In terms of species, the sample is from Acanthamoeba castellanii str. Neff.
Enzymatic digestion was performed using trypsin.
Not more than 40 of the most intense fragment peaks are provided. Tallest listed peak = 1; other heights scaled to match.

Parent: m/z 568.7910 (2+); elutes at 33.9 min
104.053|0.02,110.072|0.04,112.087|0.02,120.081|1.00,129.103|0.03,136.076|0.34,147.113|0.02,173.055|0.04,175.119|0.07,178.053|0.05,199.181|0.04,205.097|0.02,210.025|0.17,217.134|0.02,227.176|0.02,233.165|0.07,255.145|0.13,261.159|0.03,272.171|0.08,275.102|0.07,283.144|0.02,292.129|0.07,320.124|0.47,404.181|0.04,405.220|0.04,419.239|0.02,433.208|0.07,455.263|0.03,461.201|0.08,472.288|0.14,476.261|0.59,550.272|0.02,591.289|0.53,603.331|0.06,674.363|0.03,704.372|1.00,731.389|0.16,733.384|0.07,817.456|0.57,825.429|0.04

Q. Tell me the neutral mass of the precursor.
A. The value is 1135.567 Da, the product of (m/z − 1.00728) and 2.

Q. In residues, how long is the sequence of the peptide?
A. Its length is 10 residues.

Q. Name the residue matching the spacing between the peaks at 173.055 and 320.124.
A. The gap equals 147.069 and corresponds to phenylalanine (F), which has a residue mass of 147.068.

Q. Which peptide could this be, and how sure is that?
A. DGFILDGFPR (prob. 0.99)

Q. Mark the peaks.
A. 112.09 is R-17 immonium; 120.08 is F immonium; 173.06 is b(2); 175.12 is y(1); 199.18 is int(IL-28); 205.10 is int(GF); 227.18 is int(IL); 233.17 is int(FI-28); 255.15 is y(2)-17; 261.16 is int(FI); 272.17 is y(2); 292.13 is a(3); 320.12 is b(3); 419.24 is y(3); 433.21 is b(4); 476.26 is y(4); 591.29 is y(5); 704.37 is y(6); 817.46 is y(7)